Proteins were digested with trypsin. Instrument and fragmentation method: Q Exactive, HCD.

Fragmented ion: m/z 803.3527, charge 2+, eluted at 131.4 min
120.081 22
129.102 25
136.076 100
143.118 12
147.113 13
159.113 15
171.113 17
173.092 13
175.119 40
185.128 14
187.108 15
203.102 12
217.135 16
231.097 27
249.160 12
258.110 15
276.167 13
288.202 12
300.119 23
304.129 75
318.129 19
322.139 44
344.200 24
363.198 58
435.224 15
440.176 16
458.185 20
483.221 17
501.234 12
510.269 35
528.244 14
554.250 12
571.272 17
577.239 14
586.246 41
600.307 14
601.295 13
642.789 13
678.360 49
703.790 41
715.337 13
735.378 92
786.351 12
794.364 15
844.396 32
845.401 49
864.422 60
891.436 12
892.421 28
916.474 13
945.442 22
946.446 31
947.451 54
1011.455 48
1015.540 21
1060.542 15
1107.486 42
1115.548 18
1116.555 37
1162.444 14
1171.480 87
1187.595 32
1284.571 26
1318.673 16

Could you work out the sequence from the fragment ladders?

A neutral mass of 1604.691 Da follows from the precursor at m/z 803.3527 with charge 2+.

y series, C-terminal residue first, counted from water plus a proton (19.018):
y1 175.119: +156.101 = R
y2 276.167: +101.048 = T
y3 363.198: +87.031 = S
y4 510.269: +147.071 = F
y6 678.360: +168.091 = possibly A + P
y7 735.378: +57.018 = G
y8 864.422: +129.044 = E
y9 1011.455: +147.033 = M(+15.99)
y10 1171.480: +160.025 = C(+57.02)
y11 1284.571: +113.091 = L/I
MH+ minus the last y ion: 321.13 = a stretch of undetermined residues

We read the b series from the N-terminus, starting from a proton (1.007):
b? 322.139: +321.132 = a stretch of undetermined residues
b? 435.224: +113.085 = L/I

What the steps support is (321.132 Da)LC[Carbamidomethyl]M[Oxidation]EG(168.091 Da)FSTR; they leave the rest open. Mass does not tell L from I, so L stands for either.

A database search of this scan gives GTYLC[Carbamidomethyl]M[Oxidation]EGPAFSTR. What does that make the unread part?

321.132 = GTY (calculated 321.132)
168.091 = PA (calculated 168.090)
The peptide's calculated mass is 1604.696 Da.

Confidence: very high, 99%
Peak assignments: 120.08 Imm-F | 136.08 Imm-Y | 175.12 y1 | 276.17 y2 | 304.13 b3-H2O | 322.14 b3 | 363.20 y3 | 435.22 b4 | 510.27 y4 | 554.25 y10-CH4SO++ | 577.24 b5-H2O | 586.25 y10++ | 642.79 y11++ | 678.36 y6 | 735.38 y7 | 864.42 y8 | 1011.46 y9 | 1107.49 y10-CH4SO | 1171.48 y10 | 1284.57 y11